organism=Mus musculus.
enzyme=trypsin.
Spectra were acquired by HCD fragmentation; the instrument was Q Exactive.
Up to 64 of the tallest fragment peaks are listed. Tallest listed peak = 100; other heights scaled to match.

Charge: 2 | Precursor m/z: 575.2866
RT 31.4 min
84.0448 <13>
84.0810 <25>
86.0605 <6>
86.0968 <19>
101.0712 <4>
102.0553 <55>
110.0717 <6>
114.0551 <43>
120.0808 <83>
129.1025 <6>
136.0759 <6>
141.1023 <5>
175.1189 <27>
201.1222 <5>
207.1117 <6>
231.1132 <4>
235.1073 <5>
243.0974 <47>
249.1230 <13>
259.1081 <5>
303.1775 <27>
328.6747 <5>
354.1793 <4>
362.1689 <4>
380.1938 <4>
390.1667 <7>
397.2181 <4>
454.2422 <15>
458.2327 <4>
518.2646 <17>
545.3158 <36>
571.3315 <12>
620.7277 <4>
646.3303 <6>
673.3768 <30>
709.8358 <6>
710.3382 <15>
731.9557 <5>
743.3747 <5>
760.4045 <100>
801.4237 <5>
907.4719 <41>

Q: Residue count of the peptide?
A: Residues: 8.

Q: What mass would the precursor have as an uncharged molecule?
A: Applying (m/z − 1.00728) × 2 yields 1148.559 Da.

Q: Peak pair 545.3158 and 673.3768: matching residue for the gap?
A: The separation is 128.0610, consistent with glutamine (Q) at residue mass 128.0586.

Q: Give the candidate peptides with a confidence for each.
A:
  (ac)-AEFSQK(gg)QR (0.99)

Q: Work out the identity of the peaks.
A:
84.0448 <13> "immonium E-H2O"
84.0810 <25> "?"
86.0605 <6> "a1"
86.0968 <19> "?"
101.0712 <4> "immonium Q"
102.0553 <55> "immonium E"
110.0717 <6> "?"
114.0551 <43> "b1"
120.0808 <83> "immonium F"
129.1025 <6> "?"
136.0759 <6> "?"
141.1023 <5> "?"
175.1189 <27> "y1"
201.1222 <5> "?"
207.1117 <6> "FS-CO internal"
231.1132 <4> "?"
235.1073 <5> "FS internal"
243.0974 <47> "b2"
249.1230 <13> "?"
259.1081 <5> "?"
303.1775 <27> "y2"
328.6747 <5> "y4-NH3(2+)"
354.1793 <4> "?"
362.1689 <4> "a3"
380.1938 <4> "?"
390.1667 <7> "b3"
397.2181 <4> "?"
454.2422 <15> "y6(2+)"
458.2327 <4> "SQK(gg) internal"
518.2646 <17> "?"
545.3158 <36> "y3"
571.3315 <12> "?"
620.7277 <4> "?"
646.3303 <6> "?"
673.3768 <30> "y4"
709.8358 <6> "?"
710.3382 <15> "?"
731.9557 <5> "?"
743.3747 <5> "y5-NH3"
760.4045 <100> "y5"
801.4237 <5> "?"
907.4719 <41> "y6"

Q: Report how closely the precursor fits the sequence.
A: The mass error is +1.1 ppm, as the calculated m/z is 575.2860.

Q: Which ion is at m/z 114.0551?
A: For m/z 114.0551, the assignment is b1: the first residue (A), charge 1+.